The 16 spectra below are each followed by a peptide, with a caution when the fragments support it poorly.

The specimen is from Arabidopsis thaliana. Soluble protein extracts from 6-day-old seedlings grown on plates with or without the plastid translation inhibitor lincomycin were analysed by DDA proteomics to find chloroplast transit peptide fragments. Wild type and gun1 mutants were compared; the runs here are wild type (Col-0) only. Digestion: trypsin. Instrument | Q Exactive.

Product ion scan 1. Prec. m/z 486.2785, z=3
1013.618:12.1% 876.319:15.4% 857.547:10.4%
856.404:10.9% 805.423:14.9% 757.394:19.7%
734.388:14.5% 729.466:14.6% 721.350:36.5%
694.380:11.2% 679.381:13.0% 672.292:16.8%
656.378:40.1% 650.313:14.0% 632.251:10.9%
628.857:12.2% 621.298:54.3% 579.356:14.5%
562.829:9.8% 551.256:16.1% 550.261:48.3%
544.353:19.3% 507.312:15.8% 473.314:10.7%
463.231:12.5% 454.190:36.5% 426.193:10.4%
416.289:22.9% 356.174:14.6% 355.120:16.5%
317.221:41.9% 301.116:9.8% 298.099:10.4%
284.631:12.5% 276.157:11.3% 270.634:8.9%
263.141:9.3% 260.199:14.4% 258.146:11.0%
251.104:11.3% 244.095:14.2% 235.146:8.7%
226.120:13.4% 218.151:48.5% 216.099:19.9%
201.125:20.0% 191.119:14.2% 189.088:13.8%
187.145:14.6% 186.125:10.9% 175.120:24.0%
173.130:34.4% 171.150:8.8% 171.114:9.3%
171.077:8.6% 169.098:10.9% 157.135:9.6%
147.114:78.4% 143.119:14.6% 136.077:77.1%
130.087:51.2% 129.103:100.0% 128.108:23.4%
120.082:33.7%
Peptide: VTNEGVQK(cam)AAAALK, probability 90%
Calculated mass: 1455.8045 Da
Mass error: +6.3 ppm
Explained intensity: 30%
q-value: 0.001
Measured neutral mass: 1455.814 Da
Fragment matches: y1-H2O = 129.103, y1-NH3 = 130.087, y1 = 147.114, a2 = 173.130, b2 = 201.125, y2 = 260.199, internal NEG = 301.116, y5 = 473.314, y10++ = 507.312, y6 = 544.353, y11-H2O++ = 562.829, y12++ = 628.857, y13++ = 679.381, y7 = 729.466, y10 = 1013.618

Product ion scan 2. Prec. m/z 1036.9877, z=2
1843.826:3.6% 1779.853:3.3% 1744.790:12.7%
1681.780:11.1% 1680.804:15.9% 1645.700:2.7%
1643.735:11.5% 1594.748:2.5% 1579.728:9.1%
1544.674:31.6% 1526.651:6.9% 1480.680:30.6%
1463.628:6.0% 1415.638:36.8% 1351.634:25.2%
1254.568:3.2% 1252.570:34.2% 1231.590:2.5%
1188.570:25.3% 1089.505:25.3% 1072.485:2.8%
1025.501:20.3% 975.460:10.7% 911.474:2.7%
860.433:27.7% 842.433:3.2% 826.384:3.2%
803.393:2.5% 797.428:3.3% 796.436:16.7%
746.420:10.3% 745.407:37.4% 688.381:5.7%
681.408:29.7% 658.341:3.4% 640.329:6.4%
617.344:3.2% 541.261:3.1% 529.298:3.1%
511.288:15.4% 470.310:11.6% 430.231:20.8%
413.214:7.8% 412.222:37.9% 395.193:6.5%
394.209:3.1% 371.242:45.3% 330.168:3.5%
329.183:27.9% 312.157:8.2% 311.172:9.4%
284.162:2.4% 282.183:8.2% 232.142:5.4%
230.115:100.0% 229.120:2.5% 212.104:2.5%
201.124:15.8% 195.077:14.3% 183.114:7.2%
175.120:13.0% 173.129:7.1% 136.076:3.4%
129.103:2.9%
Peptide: TQVTVEYYNDN(deam)GAM(ox)VPVR, probability 99%
Calculated mass: 2071.9521 Da
Mass error: +4.2 ppm
Explained intensity: 85%
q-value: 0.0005
Measured neutral mass: 2071.961 Da
Fragment matches: imm Y = 136.076, internal VT-CO = 173.129, y1 = 175.120, internal VT-H2O = 183.114, internal VT = 201.124, b2-H2O = 212.104, internal VE = 229.120, b2 = 230.115, b3-H2O = 311.172, b3-NH3 = 312.157, b3 = 329.183, internal TVE = 330.168, y3 = 371.242, b4-H2O = 412.222, b4 = 430.231, y4 = 470.310, b5-H2O = 511.288, b5 = 529.298, y5 = 617.344, b6-H2O = 640.329, b6 = 658.341, y7-CH4SO = 681.408, y6 = 688.381, y7 = 745.407, y8-CH4SO = 796.436, b7-H2O = 803.393, y8 = 860.433, y9 = 975.460, y10-CH4SO = 1025.501, y10-NH3 = 1072.485, y10 = 1089.505, y11-CH4SO = 1188.570, y11 = 1252.570, y12-CH4SO = 1351.634, y12 = 1415.638, y13-CH4SO = 1480.680, y13-H2O = 1526.651, y13 = 1544.674, y14 = 1643.735, y15 = 1744.790, y16-CH4SO = 1779.853

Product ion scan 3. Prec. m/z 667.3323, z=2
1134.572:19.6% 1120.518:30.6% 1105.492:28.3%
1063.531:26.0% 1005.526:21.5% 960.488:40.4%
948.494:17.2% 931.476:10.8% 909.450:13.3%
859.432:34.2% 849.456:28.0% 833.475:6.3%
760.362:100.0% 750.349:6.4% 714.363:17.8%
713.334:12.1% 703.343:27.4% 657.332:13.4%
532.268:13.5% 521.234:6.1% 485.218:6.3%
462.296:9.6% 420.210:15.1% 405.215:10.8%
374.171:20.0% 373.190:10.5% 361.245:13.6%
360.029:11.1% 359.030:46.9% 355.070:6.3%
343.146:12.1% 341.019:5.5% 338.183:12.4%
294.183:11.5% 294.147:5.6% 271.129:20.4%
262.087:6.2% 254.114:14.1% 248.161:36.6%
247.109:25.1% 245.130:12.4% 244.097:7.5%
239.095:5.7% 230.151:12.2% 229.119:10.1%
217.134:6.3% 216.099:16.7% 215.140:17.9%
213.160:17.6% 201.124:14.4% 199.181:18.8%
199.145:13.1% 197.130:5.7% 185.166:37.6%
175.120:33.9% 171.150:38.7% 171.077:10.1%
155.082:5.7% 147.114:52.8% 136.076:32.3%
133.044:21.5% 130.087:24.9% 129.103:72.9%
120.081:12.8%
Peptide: (fo)-EIDDENKTLTK, probability 85%; alternatively other, probability 15%
Calculated mass: 1332.6409 Da
Mass error: +6.9 ppm
Explained intensity: 25%
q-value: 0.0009
Measured neutral mass: 1332.650 Da
Fragment matches: y1-H2O = 129.103, y1-NH3 = 130.087, y1 = 147.114, y2-H2O = 230.151, y2 = 248.161, b2 = 271.129, y3 = 361.245, y4 = 462.296, y9++ = 532.268, y7 = 833.475, y8-NH3 = 931.476, y8 = 948.494, y9 = 1063.531

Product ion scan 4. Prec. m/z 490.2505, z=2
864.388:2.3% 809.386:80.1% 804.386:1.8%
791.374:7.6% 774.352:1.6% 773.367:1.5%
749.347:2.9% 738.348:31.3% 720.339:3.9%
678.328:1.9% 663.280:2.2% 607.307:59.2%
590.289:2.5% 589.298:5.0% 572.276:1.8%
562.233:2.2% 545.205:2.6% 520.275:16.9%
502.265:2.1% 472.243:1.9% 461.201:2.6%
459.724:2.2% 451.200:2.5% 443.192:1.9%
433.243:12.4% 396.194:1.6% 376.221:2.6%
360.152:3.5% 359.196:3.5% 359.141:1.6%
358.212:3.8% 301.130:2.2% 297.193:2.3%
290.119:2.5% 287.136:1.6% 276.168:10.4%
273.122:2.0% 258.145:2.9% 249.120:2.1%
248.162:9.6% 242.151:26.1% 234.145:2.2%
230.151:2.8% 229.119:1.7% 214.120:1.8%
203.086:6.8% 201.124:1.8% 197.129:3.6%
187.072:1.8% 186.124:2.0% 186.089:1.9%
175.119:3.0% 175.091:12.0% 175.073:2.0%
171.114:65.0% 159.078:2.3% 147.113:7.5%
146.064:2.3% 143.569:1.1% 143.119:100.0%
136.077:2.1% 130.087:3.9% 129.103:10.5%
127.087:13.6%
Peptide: AVAMSSGQTK, probability 99%
Calculated mass: 978.4804 Da
Mass error: +6.1 ppm
Explained intensity: 84%
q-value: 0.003
Measured neutral mass: 978.486 Da
Specificity: one end was not made by the enzyme
Fragment matches: y1-H2O = 129.103, y1-NH3 = 130.087, a2 = 143.119, y1 = 147.113, b2 = 171.114, internal SS = 175.073, internal AM-CO = 175.091, internal GQ = 186.089, internal AM = 203.086, y2-H2O = 230.151, b3 = 242.151, y2 = 248.162, internal SGQ = 273.122, internal GQT = 287.136, internal AMS = 290.119, y3-H2O = 358.212, y3-NH3 = 359.196, internal SSGQ = 360.152, y3 = 376.221, y8-H2O++ = 396.194, y4 = 433.243, y5-H2O = 502.265, y5 = 520.275, y6-H2O = 589.298, y6 = 607.307, y7-H2O = 720.339, y7 = 738.348, y8-H2O = 791.374, y8 = 809.386

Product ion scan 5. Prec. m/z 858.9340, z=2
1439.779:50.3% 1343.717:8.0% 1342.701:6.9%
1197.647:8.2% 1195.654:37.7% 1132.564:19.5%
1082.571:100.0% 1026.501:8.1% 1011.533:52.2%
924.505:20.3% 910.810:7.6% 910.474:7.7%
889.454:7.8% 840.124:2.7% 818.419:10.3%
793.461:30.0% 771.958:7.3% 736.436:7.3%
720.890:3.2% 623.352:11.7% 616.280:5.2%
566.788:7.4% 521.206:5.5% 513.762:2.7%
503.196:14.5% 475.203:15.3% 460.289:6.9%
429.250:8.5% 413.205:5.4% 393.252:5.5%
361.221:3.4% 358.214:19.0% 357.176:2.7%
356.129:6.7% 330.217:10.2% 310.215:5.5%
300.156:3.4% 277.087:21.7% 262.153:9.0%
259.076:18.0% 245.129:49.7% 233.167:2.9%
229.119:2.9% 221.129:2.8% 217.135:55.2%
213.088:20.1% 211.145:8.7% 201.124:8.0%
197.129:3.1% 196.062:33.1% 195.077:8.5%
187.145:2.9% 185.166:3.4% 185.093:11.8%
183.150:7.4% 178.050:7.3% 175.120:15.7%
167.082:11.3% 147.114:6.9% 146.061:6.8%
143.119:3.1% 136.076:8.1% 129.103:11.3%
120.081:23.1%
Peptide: EM(ox)PFIASMGIYVVSR picked at isotope +1, probability 99%
Calculated mass: 1714.8423 Da
Explained intensity: 61%
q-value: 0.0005
Measured neutral mass: 1715.853 Da (M+1 peak)
Fragment matches: imm F = 120.081, imm Y = 136.076, y1 = 175.120, b2-CH4SO = 213.088, y2-NH3 = 245.129, b2-H2O = 259.076, y2 = 262.153, b2 = 277.087, b3-H2O = 356.129, internal PFI = 358.214, y3 = 361.221, internal PFIA = 429.250, y4 = 460.289, b4-H2O = 503.196, b4 = 521.206, b5-H2O = 616.280, y5 = 623.352, y6 = 736.436, y7 = 793.461, y8 = 924.505, y9 = 1011.533, y10 = 1082.571, y11 = 1195.654, y13 = 1439.779

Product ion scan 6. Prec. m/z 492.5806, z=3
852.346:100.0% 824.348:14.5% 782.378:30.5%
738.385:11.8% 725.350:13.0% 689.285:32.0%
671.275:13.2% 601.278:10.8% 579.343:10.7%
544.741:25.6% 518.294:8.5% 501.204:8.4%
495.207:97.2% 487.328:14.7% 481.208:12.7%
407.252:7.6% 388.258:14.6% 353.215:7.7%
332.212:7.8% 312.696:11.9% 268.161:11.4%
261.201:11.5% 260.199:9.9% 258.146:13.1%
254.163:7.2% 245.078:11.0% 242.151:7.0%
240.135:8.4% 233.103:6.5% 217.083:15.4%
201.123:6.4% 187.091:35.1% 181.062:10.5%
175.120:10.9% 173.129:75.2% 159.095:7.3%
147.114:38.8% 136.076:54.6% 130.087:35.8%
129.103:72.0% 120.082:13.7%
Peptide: M(ox)IE(-h2o)ETSYHVLQK, probability 30%; alternatively M(ox)IEE(-h2o)TSYHVLQK, probability 30%; alternatively M(ox)IEETS(-h2o)YHVLQK, probability 15%; alternatively M(ox)IEET(-h2o)SYHVLQK, probability 15%
Measured neutral mass: 1474.720 Da
Fragment matches, taking the likeliest candidate: y1-H2O = 129.103, y1-NH3 = 130.087, imm Y = 136.076, y1 = 147.114, internal LQ = 242.151, y2-NH3 = 258.146, y5++ = 312.696, y3 = 388.258, y4 = 487.328, b8++ = 495.207, b4 = 501.204, b9++ = 544.741, b10++ = 601.278, b6-H2O = 671.275, b6 = 689.285, a7 = 824.348, b7 = 852.346

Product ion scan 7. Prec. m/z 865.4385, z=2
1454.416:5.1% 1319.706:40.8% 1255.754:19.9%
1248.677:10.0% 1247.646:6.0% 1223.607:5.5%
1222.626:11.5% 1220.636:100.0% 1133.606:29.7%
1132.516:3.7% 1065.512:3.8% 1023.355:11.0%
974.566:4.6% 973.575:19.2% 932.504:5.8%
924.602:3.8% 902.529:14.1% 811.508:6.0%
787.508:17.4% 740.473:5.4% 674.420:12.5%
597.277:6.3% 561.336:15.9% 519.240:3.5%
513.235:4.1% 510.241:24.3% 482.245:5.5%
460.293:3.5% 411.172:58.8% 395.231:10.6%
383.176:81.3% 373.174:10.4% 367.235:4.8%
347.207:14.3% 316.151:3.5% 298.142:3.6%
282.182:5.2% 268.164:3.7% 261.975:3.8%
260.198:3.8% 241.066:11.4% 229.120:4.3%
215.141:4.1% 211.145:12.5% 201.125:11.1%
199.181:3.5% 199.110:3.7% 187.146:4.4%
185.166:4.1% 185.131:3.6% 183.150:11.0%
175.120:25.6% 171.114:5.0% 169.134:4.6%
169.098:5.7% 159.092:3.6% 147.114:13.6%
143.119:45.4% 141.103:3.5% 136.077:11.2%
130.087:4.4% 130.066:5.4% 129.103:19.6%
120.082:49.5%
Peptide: C(pyrocam)PGIVSC(cam)ADIITLATR, probability 75%; alternatively other, probability 25%
Measured neutral mass: 1728.862 Da
Fragment matches: internal GI-CO = 143.119, internal GI = 171.114, y1 = 175.120, internal LA = 185.131, internal IT-CO = 187.146, internal DI-CO = 201.125, internal IT = 215.141, internal DI = 229.120, b2 = 241.066, y3 = 347.207, internal PGIV = 367.235, a4 = 383.176, b4 = 411.172, y4 = 460.293, a5 = 482.245, b5 = 510.241, y5 = 561.336, b6 = 597.277, y6 = 674.420, y7 = 787.508, y8 = 902.529, y9 = 973.575, y10 = 1133.606, y11 = 1220.636, y12 = 1319.706

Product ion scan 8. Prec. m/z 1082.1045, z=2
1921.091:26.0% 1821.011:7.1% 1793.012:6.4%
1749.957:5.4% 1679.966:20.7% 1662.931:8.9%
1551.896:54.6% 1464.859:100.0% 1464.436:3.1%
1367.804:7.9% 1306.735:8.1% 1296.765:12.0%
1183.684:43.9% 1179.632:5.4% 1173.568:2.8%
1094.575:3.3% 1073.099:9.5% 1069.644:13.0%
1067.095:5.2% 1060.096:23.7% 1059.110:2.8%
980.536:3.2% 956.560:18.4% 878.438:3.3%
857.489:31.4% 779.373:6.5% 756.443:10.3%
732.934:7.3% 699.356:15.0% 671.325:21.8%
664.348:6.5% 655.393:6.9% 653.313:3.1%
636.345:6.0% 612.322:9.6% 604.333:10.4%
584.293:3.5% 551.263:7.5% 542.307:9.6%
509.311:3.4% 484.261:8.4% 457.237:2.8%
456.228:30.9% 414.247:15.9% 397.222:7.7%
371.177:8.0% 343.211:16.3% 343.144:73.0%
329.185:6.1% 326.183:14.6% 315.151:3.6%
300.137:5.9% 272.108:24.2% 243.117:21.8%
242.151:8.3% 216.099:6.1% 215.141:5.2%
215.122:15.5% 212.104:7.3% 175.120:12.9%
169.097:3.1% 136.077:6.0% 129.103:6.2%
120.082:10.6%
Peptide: no reliable match
Measured neutral mass: 2162.194 Da

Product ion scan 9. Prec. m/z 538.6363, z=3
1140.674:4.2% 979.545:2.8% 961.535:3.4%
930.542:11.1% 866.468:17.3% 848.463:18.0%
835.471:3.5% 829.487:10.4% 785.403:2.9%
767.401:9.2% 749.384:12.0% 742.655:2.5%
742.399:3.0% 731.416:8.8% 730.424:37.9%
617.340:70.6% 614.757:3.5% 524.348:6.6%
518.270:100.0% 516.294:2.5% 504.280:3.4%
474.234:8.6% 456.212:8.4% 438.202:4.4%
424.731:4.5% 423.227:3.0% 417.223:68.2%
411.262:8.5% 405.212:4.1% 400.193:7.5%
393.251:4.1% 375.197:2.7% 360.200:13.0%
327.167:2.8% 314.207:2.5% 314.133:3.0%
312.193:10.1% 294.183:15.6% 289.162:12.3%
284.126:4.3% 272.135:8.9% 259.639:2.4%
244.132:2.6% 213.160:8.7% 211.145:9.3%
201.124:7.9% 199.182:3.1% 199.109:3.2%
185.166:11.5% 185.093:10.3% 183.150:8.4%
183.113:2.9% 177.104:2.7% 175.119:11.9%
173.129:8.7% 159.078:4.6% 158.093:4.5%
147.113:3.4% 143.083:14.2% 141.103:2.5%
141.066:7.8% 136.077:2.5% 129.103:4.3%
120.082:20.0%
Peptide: AATTEPLTVLVTGAGGR, probability 99%
Calculated mass: 1612.8784 Da
Mass error: +5.3 ppm
Explained intensity: 78%
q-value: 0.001
Measured neutral mass: 1612.887 Da
Specificity: one end was not made by the enzyme
Fragment matches: internal TG-H2O = 141.066, b2 = 143.083, y1-NH3 = 158.093, internal TG = 159.078, internal TV-CO = 173.129, y1 = 175.119, internal TV-H2O = 183.113, internal PL-CO = 183.150, internal VL-CO = 185.166, internal TV = 201.124, internal PL = 211.145, internal VL = 213.160, b3 = 244.132, y6++ = 259.639, y3-NH3 = 272.135, y3 = 289.162, internal PLT-H2O = 294.183, internal PLT = 312.193, internal LTV = 314.207, b4-H2O = 327.167, y4 = 360.200, y5-NH3 = 400.193, internal PLTV = 411.262, y5 = 417.223, b5-H2O = 456.212, y6 = 518.270, internal PLTVL = 524.348, y7 = 617.340, y8 = 730.424, b8-H2O = 767.401, b8 = 785.403, y9 = 829.487, b9-H2O = 866.468, y10 = 930.542, b10-H2O = 979.545, y12 = 1140.674

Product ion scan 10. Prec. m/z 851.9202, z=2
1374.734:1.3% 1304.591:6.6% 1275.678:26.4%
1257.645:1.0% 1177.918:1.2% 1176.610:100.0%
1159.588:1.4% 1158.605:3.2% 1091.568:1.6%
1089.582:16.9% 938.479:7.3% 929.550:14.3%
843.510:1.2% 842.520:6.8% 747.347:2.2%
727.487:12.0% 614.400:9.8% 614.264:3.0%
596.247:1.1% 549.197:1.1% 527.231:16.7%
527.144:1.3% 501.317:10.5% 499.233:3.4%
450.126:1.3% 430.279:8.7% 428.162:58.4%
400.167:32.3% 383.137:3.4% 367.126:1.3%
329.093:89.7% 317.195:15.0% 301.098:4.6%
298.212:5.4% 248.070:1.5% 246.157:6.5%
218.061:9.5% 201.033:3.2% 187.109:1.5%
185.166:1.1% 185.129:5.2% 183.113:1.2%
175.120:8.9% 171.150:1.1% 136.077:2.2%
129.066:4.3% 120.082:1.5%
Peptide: C(cam)GQ(-nh3)VVSC(cam)SDILALAAR, probability 75%; alternatively other, probability 25%
Measured neutral mass: 1701.826 Da
Fragment matches: y1 = 175.120, internal LA = 185.129, internal VS = 187.109, b2 = 218.061, y2 = 246.157, internal SC(cam) = 248.070, internal ILA = 298.212, a3 = 301.098, y3 = 317.195, b3 = 329.093, a4 = 400.167, b4 = 428.162, y4 = 430.279, a5 = 499.233, y5 = 501.317, b5 = 527.231, b6-H2O = 596.247, b6 = 614.264, y6 = 614.400, y7 = 727.487, y8 = 842.520, y9 = 929.550, y10 = 1089.582, y11-H2O = 1158.605, y11-NH3 = 1159.588, y11 = 1176.610, y12 = 1275.678

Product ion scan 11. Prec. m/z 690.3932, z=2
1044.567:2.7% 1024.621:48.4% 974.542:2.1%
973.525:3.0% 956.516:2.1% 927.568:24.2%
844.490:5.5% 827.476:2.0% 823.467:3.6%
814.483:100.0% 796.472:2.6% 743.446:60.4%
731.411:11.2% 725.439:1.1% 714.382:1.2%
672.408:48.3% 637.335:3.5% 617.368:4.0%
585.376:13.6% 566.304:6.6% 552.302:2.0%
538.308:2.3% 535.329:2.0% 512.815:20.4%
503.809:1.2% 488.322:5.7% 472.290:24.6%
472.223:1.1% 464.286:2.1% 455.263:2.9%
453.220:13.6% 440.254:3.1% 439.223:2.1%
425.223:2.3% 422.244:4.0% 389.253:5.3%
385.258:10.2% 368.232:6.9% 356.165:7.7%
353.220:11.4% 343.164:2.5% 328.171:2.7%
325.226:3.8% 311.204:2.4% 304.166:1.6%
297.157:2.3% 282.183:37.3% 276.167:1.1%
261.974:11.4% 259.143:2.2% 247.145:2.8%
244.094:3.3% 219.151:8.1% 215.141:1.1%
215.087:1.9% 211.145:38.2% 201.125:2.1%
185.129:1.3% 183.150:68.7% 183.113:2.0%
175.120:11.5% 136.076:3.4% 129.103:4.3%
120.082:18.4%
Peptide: C(pyrocam)VIPLAASISPIR, probability 70%; alternatively other, probability 30%
Measured neutral mass: 1378.772 Da
Fragment matches: y1 = 175.120, internal SI-H2O = 183.113, internal IP-CO = 183.150, internal LA = 185.129, internal SI = 201.125, internal IP = 211.145, a2 = 215.087, internal PLA = 282.183, a3 = 328.171, internal PLAA = 353.220, b3 = 356.165, y3-NH3 = 368.232, y3 = 385.258, a4 = 425.223, internal PLAAS = 440.254, b4 = 453.220, y4-NH3 = 455.263, y9++ = 464.286, y4 = 472.290, y10-H2O++ = 503.809, y10++ = 512.815, a5 = 538.308, b5 = 566.304, y5 = 585.376, b6 = 637.335, y6 = 672.408, y7-H2O = 725.439, y7 = 743.446, y8-H2O = 796.472, y8 = 814.483, y9 = 927.568, y10 = 1024.621

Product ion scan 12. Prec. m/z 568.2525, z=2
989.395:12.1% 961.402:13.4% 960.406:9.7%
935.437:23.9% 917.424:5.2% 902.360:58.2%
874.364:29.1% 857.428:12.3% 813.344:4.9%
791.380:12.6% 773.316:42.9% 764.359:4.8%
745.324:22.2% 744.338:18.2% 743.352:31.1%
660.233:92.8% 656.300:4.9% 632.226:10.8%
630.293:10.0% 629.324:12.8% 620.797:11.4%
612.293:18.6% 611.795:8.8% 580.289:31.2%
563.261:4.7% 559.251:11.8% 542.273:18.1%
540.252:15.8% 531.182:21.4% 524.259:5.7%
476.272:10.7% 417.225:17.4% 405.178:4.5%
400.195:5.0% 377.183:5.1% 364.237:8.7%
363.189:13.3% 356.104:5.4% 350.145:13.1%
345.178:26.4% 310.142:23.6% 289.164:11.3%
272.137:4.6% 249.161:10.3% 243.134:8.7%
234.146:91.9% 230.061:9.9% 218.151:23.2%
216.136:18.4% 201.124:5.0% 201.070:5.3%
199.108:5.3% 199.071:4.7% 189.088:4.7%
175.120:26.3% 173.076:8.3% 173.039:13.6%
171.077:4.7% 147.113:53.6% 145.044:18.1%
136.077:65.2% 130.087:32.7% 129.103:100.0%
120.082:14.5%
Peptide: no reliable match
Measured neutral mass: 1134.490 Da

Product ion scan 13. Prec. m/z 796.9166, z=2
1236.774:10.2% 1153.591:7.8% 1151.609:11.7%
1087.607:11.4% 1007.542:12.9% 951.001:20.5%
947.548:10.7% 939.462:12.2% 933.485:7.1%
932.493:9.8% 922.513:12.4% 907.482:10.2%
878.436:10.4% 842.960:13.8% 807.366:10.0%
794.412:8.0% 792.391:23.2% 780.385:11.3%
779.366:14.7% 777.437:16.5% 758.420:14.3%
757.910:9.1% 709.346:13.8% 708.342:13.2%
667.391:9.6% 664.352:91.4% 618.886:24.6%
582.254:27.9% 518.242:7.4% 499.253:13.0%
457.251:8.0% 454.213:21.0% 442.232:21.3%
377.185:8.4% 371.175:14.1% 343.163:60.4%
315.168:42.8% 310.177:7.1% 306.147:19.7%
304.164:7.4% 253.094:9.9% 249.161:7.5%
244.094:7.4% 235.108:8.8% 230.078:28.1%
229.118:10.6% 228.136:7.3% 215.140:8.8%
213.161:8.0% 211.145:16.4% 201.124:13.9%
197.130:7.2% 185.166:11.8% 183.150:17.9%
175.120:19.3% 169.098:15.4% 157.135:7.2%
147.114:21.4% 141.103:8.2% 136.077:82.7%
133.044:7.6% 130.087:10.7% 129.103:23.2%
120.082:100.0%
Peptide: (fo)-SNLVGM(ox)GIIPLC(cam)FK, probability 80%; alternatively S(fo)NLVGM(ox)GIIPLC(cam)FK, probability 10%
Measured neutral mass: 1591.819 Da
Fragment matches, taking the likeliest candidate: imm F = 120.082, y1-H2O = 129.103, y1-NH3 = 130.087, imm C(cam) = 133.044, y1 = 147.114, b2 = 230.078, a3 = 315.168, b3 = 343.163, internal PLC(cam) = 371.175, b4 = 442.232, y3 = 454.213, b5 = 499.253, internal PLC(cam)F = 518.242, y5 = 664.352, y6 = 777.437, y8 = 947.548, y10-CH4SO = 1087.607, y10 = 1151.609

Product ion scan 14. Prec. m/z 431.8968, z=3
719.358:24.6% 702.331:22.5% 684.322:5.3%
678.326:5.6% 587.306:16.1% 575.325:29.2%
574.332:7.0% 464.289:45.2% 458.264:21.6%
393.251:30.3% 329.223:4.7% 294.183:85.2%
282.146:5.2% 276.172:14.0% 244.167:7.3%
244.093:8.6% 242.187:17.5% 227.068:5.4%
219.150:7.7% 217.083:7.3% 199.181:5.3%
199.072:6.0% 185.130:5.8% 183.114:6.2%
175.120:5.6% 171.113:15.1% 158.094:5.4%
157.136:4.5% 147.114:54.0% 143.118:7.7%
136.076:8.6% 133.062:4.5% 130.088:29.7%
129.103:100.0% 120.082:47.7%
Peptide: KLSEEDQAVFK, probability 99%
Calculated mass: 1292.6612 Da
Mass error: +5.7 ppm
Explained intensity: 84%
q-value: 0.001
Measured neutral mass: 1292.669 Da
Specificity: one end was not made by the enzyme
Fragment matches: imm F = 120.082, y1-H2O = 129.103, y1-NH3 = 130.088, internal AV-CO = 143.118, y1 = 147.114, internal AV = 171.113, internal SE-H2O = 199.072, internal SE = 217.083, b2 = 242.187, internal DQ = 244.093, y2-H2O = 276.172, y2 = 294.183, b3 = 329.223, y3 = 393.251, b4 = 458.264, y4 = 464.289, y5-NH3 = 575.325, b5 = 587.306, b6-H2O = 684.322, b6 = 702.331

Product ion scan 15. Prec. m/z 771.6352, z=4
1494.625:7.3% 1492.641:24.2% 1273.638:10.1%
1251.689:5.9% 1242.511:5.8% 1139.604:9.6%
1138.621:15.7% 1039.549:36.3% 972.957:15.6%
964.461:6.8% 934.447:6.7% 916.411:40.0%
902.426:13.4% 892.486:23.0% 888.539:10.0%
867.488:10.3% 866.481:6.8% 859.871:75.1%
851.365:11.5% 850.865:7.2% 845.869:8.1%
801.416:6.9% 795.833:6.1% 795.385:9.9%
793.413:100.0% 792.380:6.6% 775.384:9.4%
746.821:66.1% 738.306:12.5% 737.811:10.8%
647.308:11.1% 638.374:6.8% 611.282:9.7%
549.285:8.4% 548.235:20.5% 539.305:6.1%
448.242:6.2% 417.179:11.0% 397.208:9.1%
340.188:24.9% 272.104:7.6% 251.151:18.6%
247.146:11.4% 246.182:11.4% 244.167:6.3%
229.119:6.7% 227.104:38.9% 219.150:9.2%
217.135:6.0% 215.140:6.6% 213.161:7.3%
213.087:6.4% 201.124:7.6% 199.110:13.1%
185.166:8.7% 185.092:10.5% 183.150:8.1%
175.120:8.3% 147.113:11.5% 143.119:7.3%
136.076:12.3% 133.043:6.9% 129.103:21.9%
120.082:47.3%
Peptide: LHSSGEHLESNEGDPELLVFVPFTSDVK picked at isotope +1, probability 90%
Calculated mass: 3081.4931 Da
Explained intensity: 76%
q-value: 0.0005
Measured neutral mass: 3082.512 Da (M+1 peak)
Fragment matches: imm F = 120.082, y1-H2O = 129.103, y1 = 147.113, internal DP-CO = 185.092, internal LV-CO = 185.166, internal PE-CO = 199.110, internal DP = 213.087, internal LV = 213.161, internal VF-CO = 219.150, internal PE = 227.104, y2 = 246.182, internal VF = 247.146, b2 = 251.151, internal PEL = 340.188, y7++ = 397.208, y4 = 448.242, internal PFTSD = 548.235, y5 = 549.285, b6 = 611.282, internal PFTSDV = 647.308, b14-H2O++ = 737.811, b14-NH3++ = 738.306, b14++ = 746.821, y7 = 793.413, b16-H2O++ = 850.865, b16-NH3++ = 851.365, b16++ = 859.871, y8 = 892.486, b17++ = 916.411, b18++ = 972.957, y9 = 1039.549, y10 = 1138.621, y11 = 1251.689, b14 = 1492.641

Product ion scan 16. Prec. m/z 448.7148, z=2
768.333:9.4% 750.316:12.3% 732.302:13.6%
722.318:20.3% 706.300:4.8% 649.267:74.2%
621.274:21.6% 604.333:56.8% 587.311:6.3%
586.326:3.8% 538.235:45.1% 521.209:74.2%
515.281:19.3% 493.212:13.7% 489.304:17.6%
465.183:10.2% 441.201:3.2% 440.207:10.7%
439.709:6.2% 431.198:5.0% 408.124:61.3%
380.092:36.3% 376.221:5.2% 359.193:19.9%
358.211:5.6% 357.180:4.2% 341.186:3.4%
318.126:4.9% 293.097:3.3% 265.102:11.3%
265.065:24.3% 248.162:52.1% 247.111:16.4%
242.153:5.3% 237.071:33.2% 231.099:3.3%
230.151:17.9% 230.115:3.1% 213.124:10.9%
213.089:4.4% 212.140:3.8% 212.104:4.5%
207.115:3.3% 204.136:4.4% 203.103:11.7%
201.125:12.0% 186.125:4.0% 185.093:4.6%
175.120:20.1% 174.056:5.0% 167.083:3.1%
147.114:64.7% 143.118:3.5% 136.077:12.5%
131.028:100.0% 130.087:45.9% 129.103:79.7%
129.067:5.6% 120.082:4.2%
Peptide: no reliable match
Measured neutral mass: 895.415 Da